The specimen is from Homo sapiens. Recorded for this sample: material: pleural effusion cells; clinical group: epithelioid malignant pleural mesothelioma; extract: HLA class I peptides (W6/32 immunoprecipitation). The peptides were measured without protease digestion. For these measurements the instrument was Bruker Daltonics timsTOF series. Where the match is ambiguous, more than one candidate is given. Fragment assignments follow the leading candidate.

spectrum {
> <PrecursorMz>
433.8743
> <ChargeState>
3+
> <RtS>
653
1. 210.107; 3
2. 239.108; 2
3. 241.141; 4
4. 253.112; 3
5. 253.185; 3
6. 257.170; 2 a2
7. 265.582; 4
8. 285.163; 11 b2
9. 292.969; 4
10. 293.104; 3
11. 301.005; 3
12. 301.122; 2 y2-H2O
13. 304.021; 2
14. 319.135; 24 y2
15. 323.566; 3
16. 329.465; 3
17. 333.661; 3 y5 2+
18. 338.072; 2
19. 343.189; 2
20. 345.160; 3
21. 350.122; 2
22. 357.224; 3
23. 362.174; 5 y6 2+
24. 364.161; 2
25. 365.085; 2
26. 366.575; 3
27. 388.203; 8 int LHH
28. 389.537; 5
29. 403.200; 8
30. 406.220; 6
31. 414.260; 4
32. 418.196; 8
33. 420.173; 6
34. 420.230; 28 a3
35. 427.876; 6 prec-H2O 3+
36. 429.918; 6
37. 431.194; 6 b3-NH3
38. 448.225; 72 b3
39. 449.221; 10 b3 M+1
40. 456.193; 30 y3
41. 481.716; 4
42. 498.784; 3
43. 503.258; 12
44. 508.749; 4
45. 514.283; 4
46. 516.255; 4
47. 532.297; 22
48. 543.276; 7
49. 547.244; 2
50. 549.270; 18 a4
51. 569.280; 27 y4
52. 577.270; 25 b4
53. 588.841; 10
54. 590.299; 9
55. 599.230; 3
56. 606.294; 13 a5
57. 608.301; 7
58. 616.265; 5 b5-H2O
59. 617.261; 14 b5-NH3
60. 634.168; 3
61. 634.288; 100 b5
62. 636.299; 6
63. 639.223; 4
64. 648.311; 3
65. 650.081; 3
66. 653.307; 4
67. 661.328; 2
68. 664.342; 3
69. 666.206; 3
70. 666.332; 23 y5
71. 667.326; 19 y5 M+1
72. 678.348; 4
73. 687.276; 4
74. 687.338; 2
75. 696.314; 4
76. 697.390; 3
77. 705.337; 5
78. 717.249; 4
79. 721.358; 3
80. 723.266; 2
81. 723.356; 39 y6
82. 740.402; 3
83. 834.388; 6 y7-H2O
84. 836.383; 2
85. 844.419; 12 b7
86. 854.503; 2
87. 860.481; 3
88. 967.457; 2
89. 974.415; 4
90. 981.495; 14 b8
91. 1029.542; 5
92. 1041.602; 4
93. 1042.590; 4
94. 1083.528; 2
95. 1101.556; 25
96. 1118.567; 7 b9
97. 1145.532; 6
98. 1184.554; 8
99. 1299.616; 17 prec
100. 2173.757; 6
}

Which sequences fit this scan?
1. RQYEGPLHHY (prob. 99%)

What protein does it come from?
Nuclear receptor corepressor 1 (NCOR1, O75376), residues 2008 to 2017.